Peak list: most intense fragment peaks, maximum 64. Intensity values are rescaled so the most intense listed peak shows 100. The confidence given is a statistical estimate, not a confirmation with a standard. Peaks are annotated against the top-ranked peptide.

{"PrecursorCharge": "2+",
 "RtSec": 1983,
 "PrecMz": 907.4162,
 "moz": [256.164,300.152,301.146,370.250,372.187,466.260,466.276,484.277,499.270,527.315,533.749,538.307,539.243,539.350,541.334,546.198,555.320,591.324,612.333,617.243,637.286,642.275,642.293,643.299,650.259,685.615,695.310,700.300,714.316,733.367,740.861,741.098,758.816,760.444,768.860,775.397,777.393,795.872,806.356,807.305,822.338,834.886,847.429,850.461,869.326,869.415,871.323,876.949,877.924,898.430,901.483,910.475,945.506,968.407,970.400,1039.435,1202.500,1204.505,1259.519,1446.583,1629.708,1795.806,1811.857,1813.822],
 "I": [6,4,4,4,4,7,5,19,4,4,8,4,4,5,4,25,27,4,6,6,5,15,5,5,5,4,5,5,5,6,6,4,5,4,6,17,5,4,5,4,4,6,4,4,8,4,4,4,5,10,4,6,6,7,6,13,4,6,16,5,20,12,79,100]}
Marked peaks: 546.20 y5; 617.24 y6 +A; 869.33 y8 +DH; 968.41 y9 +V; 1039.44 y10 +A; 1202.50 y11 +Y; 1259.52 y12 +G; 758.82 y15++ +ADA; 1629.71 y16 +L; 484.28 b5; 555.32 b6 +A; 612.33 b7 +G; 775.40 b8 +Y; 945.51 b10 +AV; 740.86 b15++; 806.36 y16-H2O++; 466.26 b5-H2O; 1813.82 p; 256.16 int ALA
Leading candidate: LALADAGYAVDHAPDGEE
Reliability: almost certain, 99%
Modifications: none
Molecular formula: C78H116N20O30
Matched intensity: 50%
Bond coverage: 11 of 17
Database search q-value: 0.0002
Source protein: Two-component response regulator (CCNA_02854, A0A0H3CBM5)
Organism: Caulobacter vibrioides
Cleavage: one end was not made by the enzyme
Order not fixed by the main ion series: L1-A2, A4-D5, D11-H12, P14-D15, G16-E18

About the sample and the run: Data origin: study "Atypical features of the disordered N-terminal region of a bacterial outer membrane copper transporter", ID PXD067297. Derived from Caulobacter vibrioides NA1000. The sample: strain: NA1000; medium: PYE. Digestion was done with trypsin. Mass spectrometer used: timsTOF Pro.